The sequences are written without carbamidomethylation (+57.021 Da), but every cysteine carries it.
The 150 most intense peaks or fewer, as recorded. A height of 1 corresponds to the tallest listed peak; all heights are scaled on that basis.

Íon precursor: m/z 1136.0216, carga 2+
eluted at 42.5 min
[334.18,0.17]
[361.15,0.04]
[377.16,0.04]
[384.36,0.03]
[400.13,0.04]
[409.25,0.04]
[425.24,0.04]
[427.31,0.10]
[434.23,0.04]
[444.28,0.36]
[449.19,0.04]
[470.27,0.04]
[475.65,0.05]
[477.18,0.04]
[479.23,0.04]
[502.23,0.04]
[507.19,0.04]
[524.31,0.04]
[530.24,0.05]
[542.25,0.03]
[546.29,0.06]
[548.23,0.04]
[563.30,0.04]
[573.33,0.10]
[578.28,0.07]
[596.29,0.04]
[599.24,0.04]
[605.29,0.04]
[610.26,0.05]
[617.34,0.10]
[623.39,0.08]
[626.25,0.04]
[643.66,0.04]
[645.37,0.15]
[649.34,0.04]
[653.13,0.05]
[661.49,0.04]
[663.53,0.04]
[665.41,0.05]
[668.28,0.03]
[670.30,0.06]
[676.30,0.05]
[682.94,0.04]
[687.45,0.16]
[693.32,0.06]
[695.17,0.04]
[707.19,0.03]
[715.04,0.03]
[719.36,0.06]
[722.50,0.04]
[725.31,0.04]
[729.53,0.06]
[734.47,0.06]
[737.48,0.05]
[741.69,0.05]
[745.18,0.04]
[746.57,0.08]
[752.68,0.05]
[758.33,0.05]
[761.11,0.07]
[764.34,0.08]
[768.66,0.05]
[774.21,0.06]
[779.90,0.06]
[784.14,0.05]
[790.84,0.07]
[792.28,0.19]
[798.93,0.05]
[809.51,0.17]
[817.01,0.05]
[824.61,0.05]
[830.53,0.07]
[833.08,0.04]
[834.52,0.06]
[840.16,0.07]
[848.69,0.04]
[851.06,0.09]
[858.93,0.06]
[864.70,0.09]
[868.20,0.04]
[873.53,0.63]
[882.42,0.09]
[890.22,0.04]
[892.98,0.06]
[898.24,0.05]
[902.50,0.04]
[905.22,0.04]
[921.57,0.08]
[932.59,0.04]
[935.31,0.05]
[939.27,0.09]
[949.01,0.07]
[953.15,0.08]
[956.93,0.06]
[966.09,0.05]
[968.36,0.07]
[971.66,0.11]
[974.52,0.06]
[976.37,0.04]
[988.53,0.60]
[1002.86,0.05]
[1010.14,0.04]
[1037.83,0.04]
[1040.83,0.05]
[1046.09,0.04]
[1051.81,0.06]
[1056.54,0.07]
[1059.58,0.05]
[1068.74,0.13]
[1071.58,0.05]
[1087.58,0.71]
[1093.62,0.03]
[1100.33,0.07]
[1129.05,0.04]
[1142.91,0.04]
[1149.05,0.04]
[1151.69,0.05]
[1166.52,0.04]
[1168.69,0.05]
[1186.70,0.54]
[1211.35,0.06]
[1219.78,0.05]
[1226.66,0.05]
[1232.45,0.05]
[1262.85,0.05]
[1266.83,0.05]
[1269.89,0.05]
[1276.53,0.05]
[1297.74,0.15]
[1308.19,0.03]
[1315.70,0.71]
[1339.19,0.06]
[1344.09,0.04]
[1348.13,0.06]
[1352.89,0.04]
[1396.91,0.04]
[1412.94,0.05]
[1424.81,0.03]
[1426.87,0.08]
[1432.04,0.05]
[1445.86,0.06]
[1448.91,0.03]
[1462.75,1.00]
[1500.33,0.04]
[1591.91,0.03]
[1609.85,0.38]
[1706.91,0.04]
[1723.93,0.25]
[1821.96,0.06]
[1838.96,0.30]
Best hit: GEFVDNFFEVVDWNEPATR (confidence 99%)
Molecular formula: C104H143N25O33 | Calculated monoisotopic mass: 2270.0280 Da | Explained intensity: 51% | Cleavages seen: 13 of 18 | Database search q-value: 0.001 | Measured neutral mass: 2270.029 Da | Order taken from the database: G1-F3, P16-R19
Explained peaks: 334.18 b3 | 427.31 y4-17 | 444.28 y4 | 530.24 b5-18 | 548.23 b5 | 573.33 y5 | 645.37 b6-17 | 687.45 y6 | 792.28 b7-17 | 809.51 b7 | 873.53 y7 | 988.53 y8 | 1087.58 y9 | 1166.52 b10-18 | 1168.69 y10-18 | 1186.70 y10 | 1297.74 y11-18 | 1315.70 y11 | 1462.75 y12 | 1591.91 y13-18 | 1609.85 y13 | 1723.93 y14 | 1838.96 y15

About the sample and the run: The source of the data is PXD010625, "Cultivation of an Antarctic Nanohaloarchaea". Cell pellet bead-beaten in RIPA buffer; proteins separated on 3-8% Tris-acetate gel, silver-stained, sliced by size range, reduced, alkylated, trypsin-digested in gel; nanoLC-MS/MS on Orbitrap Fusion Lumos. Conditions of this sample: run type: fraction series; organism: Candidatus Nanohaloarchaeum antarcticus with Halorubrum lacusprofundi (enrichment co-culture); material: cells (whole cell protein extract); extract: SDS-PAGE gel slice, in-gel trypsin digest; fraction: gel slice above 315 kDa. Protein cleavage by trypsin. These spectra were measured on Orbitrap Fusion Lumos. The fragment scans are low resolution (about ±0.5 m/z).